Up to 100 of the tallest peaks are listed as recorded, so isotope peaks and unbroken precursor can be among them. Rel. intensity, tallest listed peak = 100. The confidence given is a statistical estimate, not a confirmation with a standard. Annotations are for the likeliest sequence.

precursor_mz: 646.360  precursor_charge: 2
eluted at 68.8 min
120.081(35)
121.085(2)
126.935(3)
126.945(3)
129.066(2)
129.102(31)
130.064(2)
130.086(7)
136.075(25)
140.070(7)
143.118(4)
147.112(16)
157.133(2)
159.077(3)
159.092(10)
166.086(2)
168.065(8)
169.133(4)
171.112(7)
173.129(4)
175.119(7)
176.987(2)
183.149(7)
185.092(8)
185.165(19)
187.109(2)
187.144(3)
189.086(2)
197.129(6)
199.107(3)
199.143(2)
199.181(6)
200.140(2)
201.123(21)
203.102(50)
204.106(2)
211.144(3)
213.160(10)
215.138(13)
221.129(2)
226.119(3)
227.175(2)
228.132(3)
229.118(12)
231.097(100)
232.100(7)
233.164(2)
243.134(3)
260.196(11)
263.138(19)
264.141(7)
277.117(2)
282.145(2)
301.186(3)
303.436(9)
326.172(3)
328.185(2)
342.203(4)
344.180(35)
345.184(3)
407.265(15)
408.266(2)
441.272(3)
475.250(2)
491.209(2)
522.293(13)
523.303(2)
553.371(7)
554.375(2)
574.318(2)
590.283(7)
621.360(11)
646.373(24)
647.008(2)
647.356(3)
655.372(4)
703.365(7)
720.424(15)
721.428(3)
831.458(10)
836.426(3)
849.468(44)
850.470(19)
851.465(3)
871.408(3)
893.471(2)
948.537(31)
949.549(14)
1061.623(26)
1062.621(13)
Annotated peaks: y1 (147.112), y2 (260.196), y3 (407.265), y4 (522.293), y5 (621.360), y6 (720.424), y7 (849.468), y8 (948.537), y9 (1061.623), b2 (231.097), b3 (344.180), y1-18 (129.102), y1-17 (130.086), y7-18 (831.458), b3-18 (326.172), a2 (203.102), internal LV-28 (185.165), internal VV (199.143), internal VE-28 (201.123), internal LV (213.160), internal EL-28 (215.138), internal VE (229.118), internal EL (243.134), internal VEV (328.185), internal ELV (342.203), internal LVEV (441.272), internal VDFL (475.250), immonium F (120.081), immonium F 13C (121.085), a2 13C (204.106), b2 13C (232.100), b3 13C (345.184), y3 13C (408.266), y6 13C (721.428), y7 13C (850.470), y9 13C (1062.621)
First choice: TELVEVVDFLK
Assignment confidence: firm
Other candidates: -
Modifications: none
Calculated monoisotopic mass: 1290.7071 Da
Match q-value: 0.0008
Observed mass: 1290.705 Da

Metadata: The protease here was trypsin. The peptide ions were fragmented by HCD.